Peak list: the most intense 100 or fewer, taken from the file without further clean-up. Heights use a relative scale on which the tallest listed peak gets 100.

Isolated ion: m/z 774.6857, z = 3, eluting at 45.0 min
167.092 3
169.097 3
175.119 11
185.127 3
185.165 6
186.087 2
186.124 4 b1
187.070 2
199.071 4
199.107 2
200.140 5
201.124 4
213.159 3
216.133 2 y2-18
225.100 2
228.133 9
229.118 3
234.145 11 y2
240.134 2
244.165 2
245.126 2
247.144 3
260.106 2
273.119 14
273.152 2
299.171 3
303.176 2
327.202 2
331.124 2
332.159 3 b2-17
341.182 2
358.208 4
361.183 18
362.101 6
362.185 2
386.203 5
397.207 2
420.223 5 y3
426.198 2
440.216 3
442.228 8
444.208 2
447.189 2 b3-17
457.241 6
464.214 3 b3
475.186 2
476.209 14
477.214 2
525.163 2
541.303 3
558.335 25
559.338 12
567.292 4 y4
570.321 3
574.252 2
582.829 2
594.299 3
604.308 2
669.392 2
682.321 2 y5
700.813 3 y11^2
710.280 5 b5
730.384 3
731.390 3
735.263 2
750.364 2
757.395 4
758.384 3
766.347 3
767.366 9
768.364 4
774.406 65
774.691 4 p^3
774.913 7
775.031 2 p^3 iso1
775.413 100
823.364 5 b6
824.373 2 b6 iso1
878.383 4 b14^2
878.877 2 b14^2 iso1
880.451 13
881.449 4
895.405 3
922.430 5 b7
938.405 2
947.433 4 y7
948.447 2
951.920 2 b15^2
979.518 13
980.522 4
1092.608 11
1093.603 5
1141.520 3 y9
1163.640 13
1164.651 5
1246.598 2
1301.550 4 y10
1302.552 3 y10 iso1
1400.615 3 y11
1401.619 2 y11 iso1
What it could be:
1) (+57.02)-KYDMDLVVC(+57.02)GHHQDFWSK, probability 0.70
2) K(+57.02)YDMDLVVC(+57.02)GHHQDFWSK, probability 0.20
Protein's organism: Escherichia coli
Measured neutral mass: 2321.035 Da

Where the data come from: Sample from Escherichia coli. The proteins had been digested by trypsin. Spectra were recorded on Q Exactive using HCD fragmentation.